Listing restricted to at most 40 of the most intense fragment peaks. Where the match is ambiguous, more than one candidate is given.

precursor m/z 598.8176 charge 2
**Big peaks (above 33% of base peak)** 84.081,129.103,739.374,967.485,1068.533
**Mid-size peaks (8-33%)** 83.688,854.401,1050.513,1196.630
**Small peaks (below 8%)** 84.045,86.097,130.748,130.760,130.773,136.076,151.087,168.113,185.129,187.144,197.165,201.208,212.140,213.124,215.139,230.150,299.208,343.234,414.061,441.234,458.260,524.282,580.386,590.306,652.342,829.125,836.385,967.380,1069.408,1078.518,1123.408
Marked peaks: {"immonium Q-NH3": 84.045, "immonium K-NH3": 84.081, "immonium L/I": 86.097, "TL-CO internal": 187.144, "b2-H2O": 212.140, "b2-NH3": 213.124, "TL internal": 215.139, "b2": 230.150, "b3": 343.234, "b4-NH3": 441.234, "b4": 458.260, "y4": 524.282, "prec-NH3 2+": 590.306, "y5": 652.342, "y6": 739.374, "y7-H2O": 836.385, "y7": 854.401, "y8": 967.485, "y9-H2O": 1050.513, "y9": 1068.533, "prec": 1196.630}
Suggested sequence: KTLDSQTRTF
Confidence: 0.99
Mods: none | Intensity explained: 71% | Bond coverage: 6 of 9

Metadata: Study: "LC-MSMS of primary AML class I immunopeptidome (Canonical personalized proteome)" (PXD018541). The biological material was derived from Homo sapiens. Sample details: material: leukemic blasts; clinical group: acute myeloid leukemia; extract: MHC class I peptides. Prep note: protease digestion skipped. The instrument was Q Exactive HF.